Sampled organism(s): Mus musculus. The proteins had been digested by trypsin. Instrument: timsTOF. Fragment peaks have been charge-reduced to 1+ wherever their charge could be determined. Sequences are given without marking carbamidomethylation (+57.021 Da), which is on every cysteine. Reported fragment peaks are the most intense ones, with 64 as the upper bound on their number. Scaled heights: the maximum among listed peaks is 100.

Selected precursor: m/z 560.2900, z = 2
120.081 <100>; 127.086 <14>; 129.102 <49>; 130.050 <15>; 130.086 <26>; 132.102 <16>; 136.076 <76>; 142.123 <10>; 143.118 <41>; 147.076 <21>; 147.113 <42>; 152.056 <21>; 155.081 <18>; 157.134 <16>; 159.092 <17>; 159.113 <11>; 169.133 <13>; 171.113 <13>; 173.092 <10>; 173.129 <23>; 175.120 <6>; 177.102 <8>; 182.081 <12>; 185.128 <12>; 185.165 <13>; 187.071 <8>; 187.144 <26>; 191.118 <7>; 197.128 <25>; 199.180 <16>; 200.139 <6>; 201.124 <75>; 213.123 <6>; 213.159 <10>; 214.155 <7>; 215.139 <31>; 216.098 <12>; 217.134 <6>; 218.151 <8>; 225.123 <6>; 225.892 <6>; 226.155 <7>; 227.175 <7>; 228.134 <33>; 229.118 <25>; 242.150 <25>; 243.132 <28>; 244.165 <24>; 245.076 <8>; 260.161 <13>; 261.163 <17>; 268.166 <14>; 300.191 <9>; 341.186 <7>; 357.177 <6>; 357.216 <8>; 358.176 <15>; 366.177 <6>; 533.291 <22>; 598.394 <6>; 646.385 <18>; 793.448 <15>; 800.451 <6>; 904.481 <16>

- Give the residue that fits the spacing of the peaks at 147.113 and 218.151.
  The gap amounts to 71.038; the matching residue is alanine (A) at residue mass 71.037.

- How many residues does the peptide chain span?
  The peptide has 11 residues.

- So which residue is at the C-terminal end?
  That is lysine (K).

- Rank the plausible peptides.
  GDGPFIDSLAK (0.99)

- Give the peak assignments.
  120.08  imm(F)
129.10  y1-H2O
130.09  y1-NH3
147.11  y1
200.14  y2-H2O
201.12  y2-NH3
218.15  y2
533.29  y5
646.39  y6
793.45  y7

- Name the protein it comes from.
  Arpin (Arpin, Q9D0A3), residues 164 to 174.

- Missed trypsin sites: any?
  There are none.

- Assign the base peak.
  The m/z 120.081 peak is imm(F), meaning the immonium ion of phenylalanine.

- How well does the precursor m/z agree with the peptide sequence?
  That is an error of +4.2 ppm, since the calculated m/z is 560.2877.